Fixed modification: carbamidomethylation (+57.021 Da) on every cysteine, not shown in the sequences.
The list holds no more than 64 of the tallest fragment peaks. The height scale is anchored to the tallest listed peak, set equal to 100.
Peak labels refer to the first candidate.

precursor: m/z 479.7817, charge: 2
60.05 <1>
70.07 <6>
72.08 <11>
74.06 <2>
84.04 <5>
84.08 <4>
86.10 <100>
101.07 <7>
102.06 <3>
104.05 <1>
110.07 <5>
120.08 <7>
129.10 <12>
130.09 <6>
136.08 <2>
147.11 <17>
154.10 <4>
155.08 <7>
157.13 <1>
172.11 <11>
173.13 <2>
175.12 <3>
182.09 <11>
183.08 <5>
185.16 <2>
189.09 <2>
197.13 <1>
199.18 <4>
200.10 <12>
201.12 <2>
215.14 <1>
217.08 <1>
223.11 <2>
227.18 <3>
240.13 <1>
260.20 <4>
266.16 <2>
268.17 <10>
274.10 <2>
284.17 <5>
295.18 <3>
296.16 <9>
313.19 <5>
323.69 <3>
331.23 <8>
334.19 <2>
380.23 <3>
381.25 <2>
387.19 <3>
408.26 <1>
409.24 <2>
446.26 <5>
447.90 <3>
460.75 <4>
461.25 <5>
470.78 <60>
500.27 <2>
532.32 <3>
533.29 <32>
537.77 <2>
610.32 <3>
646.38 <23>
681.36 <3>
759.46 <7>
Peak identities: y(1)+ (147.11) | y(2)+ (260.20) | y(3)+ (331.23) | y(4)+ (446.26) | y(5)+ (533.29) | y(6)+ (646.38) | y(6)++ (323.69) | y(7)+ (759.46) | y(7)++ (380.23) | b(2)+ (200.10) | b(3)+ (313.19) | y(1)-H2O+ (129.10) | y(1)-NH3+ (130.09) | b(2)-H2O+ (182.09) | b(2)-NH3+ (183.08) | b(3)-H2O+ (295.18) | b(3)-NH3+ (296.16) | b(4)-H2O+ (408.26) | b(4)-NH3+ (409.24) | b(6)-H2O+ (610.32) | b(7)-H2O+ (681.36) | a(1)+ (101.07) | a(2)+ (172.11) | precursor-H2O++ (470.78) | internal LS-CO (173.13) | internal IL-CO (199.18) | internal LS (201.12) | internal IL (227.18) | internal SDA (274.10) | internal LSDA (387.19) | imm(S) (60.05) | imm(Q-NH3) (84.04) | imm(K-NH3) (84.08) | imm(L/I) (86.10)
Assignment: QAILSDALK
Match confidence: 99%
Intensity explained: 79%
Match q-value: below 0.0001
Order taken from the database: Q1-A2

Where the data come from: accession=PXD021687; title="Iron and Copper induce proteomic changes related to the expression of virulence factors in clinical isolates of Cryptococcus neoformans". Derived from Cryptococcus neoformans VNI. Conditions of this sample: strain: clinical isolate 2807 (VNI); material: cytoplasmic protein extract of yeast cells; medium: minimal medium. Digested with trypsin. Instrument = Q Exactive HF.